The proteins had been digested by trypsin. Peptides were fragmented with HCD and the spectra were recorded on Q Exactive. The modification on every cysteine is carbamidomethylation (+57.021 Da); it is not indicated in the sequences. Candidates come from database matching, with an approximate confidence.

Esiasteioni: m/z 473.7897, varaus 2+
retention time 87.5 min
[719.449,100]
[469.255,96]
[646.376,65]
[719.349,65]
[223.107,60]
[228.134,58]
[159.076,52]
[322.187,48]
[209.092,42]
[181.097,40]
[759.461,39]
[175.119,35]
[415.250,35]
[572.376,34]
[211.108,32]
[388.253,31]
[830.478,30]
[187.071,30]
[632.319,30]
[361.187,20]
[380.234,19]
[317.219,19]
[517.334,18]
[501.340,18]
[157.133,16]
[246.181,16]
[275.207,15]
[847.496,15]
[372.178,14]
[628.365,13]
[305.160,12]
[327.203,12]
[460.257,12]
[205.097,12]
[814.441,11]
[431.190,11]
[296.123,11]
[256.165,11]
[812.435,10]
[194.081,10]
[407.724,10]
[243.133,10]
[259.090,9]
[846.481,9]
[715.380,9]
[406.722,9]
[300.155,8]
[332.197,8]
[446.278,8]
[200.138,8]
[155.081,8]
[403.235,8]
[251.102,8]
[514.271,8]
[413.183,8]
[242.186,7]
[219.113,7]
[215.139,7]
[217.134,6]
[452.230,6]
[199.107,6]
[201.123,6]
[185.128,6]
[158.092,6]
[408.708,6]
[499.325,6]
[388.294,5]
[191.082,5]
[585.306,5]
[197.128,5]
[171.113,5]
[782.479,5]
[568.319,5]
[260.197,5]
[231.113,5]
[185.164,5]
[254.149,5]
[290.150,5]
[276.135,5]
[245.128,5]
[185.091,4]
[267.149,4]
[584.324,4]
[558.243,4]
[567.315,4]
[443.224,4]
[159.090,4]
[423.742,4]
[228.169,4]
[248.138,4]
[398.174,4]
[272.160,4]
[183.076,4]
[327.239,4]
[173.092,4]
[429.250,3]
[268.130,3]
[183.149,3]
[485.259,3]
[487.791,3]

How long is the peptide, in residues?
The peptide has 9 residues.

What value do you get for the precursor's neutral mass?
945.565 Da, calculated as (m/z − 1.00728) × 2.

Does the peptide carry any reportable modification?
No, none to report.

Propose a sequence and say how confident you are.
VQFAIAAVK [near certain]

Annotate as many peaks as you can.
200.138  a2+
211.108  b2-NH3+
228.134  b2+
228.169  y2-H2O+
246.181  y2+
256.165  int AIA
317.219  y3+
327.203  int AIAA
332.197  int FAI
388.253  y4+
403.235  int FAIA
460.257  int QFAI
501.340  y5+
572.376  y6+
719.449  y7+
830.478  y8-NH3+
847.496  y8+